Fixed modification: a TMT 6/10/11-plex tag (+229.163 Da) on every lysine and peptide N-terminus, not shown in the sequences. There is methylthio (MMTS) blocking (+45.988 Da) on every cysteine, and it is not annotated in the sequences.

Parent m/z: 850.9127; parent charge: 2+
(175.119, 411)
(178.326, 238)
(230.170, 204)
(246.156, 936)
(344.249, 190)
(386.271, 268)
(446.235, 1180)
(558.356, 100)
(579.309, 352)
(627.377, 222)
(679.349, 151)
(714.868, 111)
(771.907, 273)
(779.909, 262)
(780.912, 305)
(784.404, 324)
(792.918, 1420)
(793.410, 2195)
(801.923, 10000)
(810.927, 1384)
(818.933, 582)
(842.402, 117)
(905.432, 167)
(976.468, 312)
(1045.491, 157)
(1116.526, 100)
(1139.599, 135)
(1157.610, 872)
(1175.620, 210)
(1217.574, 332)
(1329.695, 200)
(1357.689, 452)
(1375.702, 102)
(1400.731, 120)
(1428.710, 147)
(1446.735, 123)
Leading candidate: RTAS[+79.9663]AGTVSDAEAR
Match confidence: confident, 99%
Close rivals: -
Share of listed intensity explained: 67%
Protein: Ras association (RalGDS/AF-6) and pleckstrin homology domains 1 (Raph1, F2Z3U3)
Position in protein: 189-202
Species: Mus musculus
Measured neutral mass: 1699.811 Da
Residues the ladder does not order: T2-A3, G6-D10, A11-E12
Peaks accounted for: 801.923 p-98^2, 446.235 y4, 246.156 y2, 1157.610 b10-98, 1357.689 b12-98, 175.119 y1, 579.309 b10-98^2, 1217.574 y13-98, 976.468 y10, 386.271 b1, 627.377 b4-98, 230.170 intact tag, 905.432 y9, 1045.491 y11-98, 679.349 b12-98^2, 842.402 p-17^2, 714.868 b13-98^2, 1116.526 y12-98, 558.356 b3

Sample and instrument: Species of origin: Mus musculus. The sample: strain: C57BL/6J; material: quadriceps muscle; extract: TiO2 phosphopeptide enrichment (acetyl-lysine flow-through); sex: female; mixed groups: young, aged, aged + Corylin, pooled reference. The digest was prepared with trypsin. For these measurements the instrument was Orbitrap Fusion Lumos.